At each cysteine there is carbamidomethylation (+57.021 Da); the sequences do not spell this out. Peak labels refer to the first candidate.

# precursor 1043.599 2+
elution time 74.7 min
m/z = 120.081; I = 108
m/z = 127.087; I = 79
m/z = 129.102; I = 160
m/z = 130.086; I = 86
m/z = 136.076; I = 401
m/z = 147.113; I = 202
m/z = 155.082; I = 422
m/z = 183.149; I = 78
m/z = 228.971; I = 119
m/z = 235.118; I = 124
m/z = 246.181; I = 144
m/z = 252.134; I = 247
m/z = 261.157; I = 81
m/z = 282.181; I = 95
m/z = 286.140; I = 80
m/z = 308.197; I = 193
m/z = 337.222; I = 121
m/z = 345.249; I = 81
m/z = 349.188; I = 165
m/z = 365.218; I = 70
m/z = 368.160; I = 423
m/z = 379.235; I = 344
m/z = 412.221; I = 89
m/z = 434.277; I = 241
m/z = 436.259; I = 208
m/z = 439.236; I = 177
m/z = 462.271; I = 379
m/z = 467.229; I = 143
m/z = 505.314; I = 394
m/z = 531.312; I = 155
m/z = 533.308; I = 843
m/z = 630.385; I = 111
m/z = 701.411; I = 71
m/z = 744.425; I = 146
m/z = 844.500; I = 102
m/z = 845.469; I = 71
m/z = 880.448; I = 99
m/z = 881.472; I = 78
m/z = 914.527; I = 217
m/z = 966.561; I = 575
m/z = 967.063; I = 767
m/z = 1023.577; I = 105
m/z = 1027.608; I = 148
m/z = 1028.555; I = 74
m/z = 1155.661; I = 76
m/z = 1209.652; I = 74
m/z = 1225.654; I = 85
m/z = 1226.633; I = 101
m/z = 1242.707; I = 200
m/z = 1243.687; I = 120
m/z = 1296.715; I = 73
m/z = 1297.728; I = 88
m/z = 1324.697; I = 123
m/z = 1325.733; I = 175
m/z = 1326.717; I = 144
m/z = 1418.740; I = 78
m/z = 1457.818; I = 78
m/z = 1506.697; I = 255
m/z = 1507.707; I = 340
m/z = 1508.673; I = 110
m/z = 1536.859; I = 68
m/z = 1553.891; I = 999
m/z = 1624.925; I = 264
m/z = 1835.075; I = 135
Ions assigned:
147.113,y1 +K
246.181,y2 +V
345.249,y3 +V
531.312,y5 +GE
630.385,y6 +V
744.425,y7 +N
914.527,y9 +GL
1027.608,y10 +L
1242.707,y12 +SQ
1553.891,y15 +PTL
1624.925,y16 +A
1835.075,y18 +PL
966.561,y19 2+ +P
155.082,b2 +PG
252.134,b3 +P
349.188,b4 +P
462.271,b5 +L
533.308,b6 +A
844.500,b9 +PTL
129.102,y1-H2O
130.086,y1-NH3
1536.859,y15-NH3
127.087,a2
434.277,a5
505.314,a6
282.181,int PLA
286.140,int VGE
308.197,int PPL
365.218,int GPPL
379.235,int PPLA
967.063,y19 2+ iso1
Call: PGPPLAPTLSQLGLNVGEVVK
Reliability: 99%
Mods: none
Explained intensity: 64%
Cleavages seen: 14 of 20
Neutral mass: 2085.183 Da
Stretches of unproven order: P1-G2, P7-L9, S10-Q11, G13-L14, G17-E18

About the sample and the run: Sample conditions: organism: Metallosphaera javensis; material: whole cells; treatment: none (host monoculture). For digestion, trypsin was used. The peptide ions were fragmented by HCD; the mass spectrometer was Orbitrap Exploris 480.